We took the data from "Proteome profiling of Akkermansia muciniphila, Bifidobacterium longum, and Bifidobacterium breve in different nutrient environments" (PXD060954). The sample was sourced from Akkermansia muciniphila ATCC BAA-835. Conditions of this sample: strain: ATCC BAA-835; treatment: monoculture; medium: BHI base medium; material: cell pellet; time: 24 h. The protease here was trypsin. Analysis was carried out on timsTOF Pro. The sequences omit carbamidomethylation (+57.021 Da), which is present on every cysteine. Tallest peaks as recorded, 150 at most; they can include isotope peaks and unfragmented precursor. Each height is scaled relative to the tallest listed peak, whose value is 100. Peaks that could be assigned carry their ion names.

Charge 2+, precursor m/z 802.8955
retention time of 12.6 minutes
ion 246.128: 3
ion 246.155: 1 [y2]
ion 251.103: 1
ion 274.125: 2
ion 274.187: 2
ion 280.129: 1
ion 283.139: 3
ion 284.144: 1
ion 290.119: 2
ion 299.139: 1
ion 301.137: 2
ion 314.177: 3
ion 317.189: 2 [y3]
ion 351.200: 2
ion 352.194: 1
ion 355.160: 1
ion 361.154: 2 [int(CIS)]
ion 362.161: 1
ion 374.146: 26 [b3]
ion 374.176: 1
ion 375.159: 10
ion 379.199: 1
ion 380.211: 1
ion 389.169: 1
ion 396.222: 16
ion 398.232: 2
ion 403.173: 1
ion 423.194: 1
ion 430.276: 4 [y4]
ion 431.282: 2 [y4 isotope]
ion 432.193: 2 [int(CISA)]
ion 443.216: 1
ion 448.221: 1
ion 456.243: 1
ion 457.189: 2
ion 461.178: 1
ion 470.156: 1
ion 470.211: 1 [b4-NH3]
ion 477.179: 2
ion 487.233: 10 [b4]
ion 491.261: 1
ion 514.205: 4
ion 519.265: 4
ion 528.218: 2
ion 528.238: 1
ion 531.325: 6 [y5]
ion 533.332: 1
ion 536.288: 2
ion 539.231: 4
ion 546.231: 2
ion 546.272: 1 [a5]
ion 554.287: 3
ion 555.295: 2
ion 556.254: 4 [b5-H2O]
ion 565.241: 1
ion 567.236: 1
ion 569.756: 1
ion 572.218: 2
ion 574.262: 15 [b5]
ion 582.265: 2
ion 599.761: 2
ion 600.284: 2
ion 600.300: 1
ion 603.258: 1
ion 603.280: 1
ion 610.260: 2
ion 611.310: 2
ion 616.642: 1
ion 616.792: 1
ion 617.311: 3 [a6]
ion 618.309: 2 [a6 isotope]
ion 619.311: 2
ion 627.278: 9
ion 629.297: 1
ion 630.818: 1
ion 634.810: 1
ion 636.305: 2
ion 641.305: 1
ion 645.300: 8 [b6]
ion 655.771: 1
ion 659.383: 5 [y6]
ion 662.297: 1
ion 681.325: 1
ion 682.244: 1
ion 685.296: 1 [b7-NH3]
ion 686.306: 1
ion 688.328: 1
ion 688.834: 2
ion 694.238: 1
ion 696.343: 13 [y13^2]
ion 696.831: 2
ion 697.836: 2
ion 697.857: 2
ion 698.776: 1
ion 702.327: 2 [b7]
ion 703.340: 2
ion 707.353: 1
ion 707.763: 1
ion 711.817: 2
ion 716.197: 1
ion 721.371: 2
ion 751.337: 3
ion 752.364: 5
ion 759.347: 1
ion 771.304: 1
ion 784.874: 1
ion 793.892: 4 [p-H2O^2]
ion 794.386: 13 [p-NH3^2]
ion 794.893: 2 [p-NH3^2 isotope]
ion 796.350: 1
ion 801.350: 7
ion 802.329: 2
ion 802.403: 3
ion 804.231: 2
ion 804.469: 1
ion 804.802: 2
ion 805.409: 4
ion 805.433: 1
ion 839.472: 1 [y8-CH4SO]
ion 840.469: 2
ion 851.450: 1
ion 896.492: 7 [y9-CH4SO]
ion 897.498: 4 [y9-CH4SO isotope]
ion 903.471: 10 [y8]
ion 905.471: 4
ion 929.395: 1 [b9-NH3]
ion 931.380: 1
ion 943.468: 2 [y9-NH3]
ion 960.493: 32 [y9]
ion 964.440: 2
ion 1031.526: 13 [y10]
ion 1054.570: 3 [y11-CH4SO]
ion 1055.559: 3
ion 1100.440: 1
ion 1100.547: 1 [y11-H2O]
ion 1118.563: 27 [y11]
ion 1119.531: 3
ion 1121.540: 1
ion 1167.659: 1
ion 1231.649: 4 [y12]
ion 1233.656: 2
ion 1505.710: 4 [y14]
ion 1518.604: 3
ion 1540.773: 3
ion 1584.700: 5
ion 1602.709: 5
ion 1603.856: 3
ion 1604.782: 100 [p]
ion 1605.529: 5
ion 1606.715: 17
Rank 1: VNCISAGPM(ox)QTLAAR
Assignment confidence: 99%
Modifications: oxidation on M9
Calculated monoisotopic mass: 1603.7810 Da
Precursor mass error: -2.9 ppm
Protein match: Enoyl-[acyl-carrier-protein] reductase [NADH] (Amuc_1642, B2UM18)
Residues whose order the peaks leave open: P8-M9, A14-R15